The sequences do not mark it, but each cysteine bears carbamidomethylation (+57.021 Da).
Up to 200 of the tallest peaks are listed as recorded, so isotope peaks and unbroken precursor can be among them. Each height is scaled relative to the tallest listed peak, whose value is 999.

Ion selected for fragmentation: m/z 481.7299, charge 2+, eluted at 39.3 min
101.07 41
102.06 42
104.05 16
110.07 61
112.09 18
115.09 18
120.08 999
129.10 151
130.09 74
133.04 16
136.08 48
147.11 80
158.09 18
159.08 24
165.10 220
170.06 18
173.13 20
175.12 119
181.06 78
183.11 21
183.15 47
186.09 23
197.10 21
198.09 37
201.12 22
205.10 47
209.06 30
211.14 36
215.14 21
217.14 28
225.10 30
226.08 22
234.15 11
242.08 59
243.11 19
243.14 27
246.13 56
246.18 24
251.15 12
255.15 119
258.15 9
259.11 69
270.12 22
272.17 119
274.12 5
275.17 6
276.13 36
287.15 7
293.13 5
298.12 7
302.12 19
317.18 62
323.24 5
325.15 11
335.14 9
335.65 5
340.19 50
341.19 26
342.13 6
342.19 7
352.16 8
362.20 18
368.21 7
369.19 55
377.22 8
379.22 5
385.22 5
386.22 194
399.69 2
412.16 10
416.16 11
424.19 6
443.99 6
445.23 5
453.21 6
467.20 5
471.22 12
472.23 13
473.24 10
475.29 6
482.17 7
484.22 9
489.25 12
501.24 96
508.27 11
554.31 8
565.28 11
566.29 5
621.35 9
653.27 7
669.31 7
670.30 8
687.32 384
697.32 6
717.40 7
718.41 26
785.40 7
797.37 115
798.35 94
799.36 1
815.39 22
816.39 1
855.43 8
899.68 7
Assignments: Imm-Q 101.07; Imm-R-17 112.09; Imm-F 120.08; y1-17 158.09; y1 175.12; y2-17 255.15; b2-17 259.11; y2 272.17; WD-28 internal 274.12; b2 276.13; WD internal 302.12; y5-17^2+ 335.65; y3-18 368.21; y3-17 369.19; y3 386.22; WDN internal 416.16; y4-17 484.22; y4 501.24; y5-18 669.31; y5-17 670.30; y5 687.32; y6-18 797.37; y6-17 798.35; y6-17 M+1 799.36; y6 815.39; y6 M+1 816.39
Call: FQWDNPR
Match probability: 0.99
Alternatives: -
Calculated monoisotopic mass: 961.4406 Da
Share of listed intensity explained: 57%
Cleavages seen: 6 of 6
Source protein: D-alanine--D-alanine ligase (ddl, A0AA87NQE6)
Observed mass: 961.445 Da
Order not fixed by the main ion series: none

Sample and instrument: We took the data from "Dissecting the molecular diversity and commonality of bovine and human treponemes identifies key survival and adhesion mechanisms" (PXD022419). Experimental condition: material: cell pellet. Proteolysis was carried out with trypsin. Mass spectrometer used: Q Exactive.